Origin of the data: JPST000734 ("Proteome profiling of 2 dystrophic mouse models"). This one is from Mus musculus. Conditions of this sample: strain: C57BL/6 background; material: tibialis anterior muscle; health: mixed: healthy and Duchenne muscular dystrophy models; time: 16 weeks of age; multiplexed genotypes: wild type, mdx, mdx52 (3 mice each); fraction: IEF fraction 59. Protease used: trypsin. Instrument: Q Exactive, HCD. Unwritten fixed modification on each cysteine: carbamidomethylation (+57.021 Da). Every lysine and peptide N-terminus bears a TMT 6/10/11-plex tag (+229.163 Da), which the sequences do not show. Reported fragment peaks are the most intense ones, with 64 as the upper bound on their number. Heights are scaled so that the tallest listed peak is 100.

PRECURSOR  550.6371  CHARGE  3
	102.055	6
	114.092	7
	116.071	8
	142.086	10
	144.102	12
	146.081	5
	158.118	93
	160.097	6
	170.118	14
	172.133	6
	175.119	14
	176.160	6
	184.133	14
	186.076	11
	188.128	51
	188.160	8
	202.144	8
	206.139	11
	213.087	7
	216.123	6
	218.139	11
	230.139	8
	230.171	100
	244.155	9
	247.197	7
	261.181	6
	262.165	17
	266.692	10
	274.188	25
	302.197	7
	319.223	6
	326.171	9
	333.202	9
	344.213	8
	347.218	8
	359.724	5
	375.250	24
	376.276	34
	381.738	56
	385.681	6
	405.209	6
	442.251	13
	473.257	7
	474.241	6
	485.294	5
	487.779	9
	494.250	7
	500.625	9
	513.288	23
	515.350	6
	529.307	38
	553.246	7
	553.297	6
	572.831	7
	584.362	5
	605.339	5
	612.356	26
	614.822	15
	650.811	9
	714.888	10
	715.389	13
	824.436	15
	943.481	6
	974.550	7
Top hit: M(+15.99)EAVPDTERK
Confidence: 90%
Modified residues: oxidation on M1
Theoretical neutral mass: 1648.8860 Da
Explained intensity: 38%
Backbone bonds with an ion: 5 of 9
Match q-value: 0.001
Measured neutral mass: 1648.889 Da
Residues whose order the peaks leave open: M1-E2, A3-V4, P5-D6, T7-E8
Fragment annotation: 376.28 (y1), 266.69 (y2++), 381.74 (y4++), 974.55 (y6), 487.78 (y6++), 572.83 (y8++), 515.35 (y2-NH3), 442.25 (b2-CH4SO), 513.29 (b3-CH4SO), 612.36 (b4-CH4SO), 824.44 (b6-CH4SO), 529.31 (parent-CH4SO+++), 102.06 (Imm-E), 230.17 (cleaved tag)